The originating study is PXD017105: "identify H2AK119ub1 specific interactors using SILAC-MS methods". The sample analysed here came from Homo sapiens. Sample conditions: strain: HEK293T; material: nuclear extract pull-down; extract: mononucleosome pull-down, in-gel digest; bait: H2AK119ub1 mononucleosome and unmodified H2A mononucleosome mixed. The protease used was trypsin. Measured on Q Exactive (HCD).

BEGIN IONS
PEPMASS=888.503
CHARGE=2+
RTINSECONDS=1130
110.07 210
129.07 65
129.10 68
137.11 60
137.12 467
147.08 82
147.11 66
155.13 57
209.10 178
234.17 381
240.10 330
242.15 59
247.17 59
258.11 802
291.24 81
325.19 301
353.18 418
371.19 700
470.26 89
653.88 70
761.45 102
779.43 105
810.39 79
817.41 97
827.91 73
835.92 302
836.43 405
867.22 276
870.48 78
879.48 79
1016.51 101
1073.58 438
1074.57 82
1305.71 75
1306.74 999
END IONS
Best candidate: EQIVPK[Label:13C(6)15N(2)]PEEEVAQK[Label:13C(6)15N(2)]K[Label:13C(6)15N(2)] (probable)
PTMs: a heavy SILAC label on K6, a heavy SILAC label on K14 and a heavy SILAC label on K15
Chemical formula: C59[13C]18H130N14[15N]6O26
Intensity explained: 62%
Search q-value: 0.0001
Protein match: Large ribosomal subunit protein uL22 (RPL17, P18621)
Species: Homo sapiens
Residues whose order the peaks leave open: E1-Q2, P5-K6, P7-Q13
Interpreted peaks: 137.12 = y1-H2O; 155.13 = y1; 234.17 = internal-PK[Label:13C(6)15N(2)]; 240.10 = b2-H2O; 242.15 = internal-QI; 258.11 = b2; 291.24 = y2; 353.18 = b3-H2O; 371.19 = b3; 470.26 = b4; 653.88 = y11²⁺; 1073.58 = y9; 1306.74 = y11